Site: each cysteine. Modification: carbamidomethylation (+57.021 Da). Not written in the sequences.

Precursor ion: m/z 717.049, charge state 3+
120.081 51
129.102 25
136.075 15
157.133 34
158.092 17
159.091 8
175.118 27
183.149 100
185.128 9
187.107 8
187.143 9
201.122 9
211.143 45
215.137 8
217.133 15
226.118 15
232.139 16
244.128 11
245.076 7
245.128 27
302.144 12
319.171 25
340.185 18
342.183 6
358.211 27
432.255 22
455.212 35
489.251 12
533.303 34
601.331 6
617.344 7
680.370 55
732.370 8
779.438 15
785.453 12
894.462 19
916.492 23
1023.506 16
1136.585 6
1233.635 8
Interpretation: AIDKPFLMPIEDVFTISGR (near certain)
PTMs: none | Bonds covered: 13 of 18 | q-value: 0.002 | Protein match: Elongation factor Tu (tufA, D8PCT7) | Location: 213-231 | Order taken from the database: A1-I2, D3-L7
Interpreted peaks:
120.081 51 immonium F
129.102 25 ?
136.075 15 ?
157.133 34 a2
158.092 17 y1-NH3
159.091 8 ?
175.118 27 y1
183.149 100 int. PI-CO
185.128 9 b2
187.107 8 ?
187.143 9 int. TI-CO
201.122 9 int. IS
211.143 45 int. PI
215.137 8 int. TI
217.133 15 int. PF-CO
226.118 15 ?
232.139 16 y2
244.128 11 int. DK
245.076 7 int. ED
245.128 27 int. PF
302.144 12 y3-NH3
319.171 25 y3
340.185 18 int. PIE
342.183 6 int. LMP
358.211 27 int. PFL
432.255 22 y4
455.212 35 int. PIED
489.251 12 int. PFLM
533.303 34 y5
601.331 6 ?
617.344 7 ?
680.370 55 y6
732.370 8 ?
779.438 15 y7
785.453 12 b7
894.462 19 y8
916.492 23 b8
1023.506 16 y9
1136.585 6 y10
1233.635 8 y11

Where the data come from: Sample conditions: organism: wastewater treatment plant microbial community; extract: total protein, tryptic peptides. The peptides come from proteins digested with trypsin. Instrument: Q Exactive Plus (fragmentation by HCD).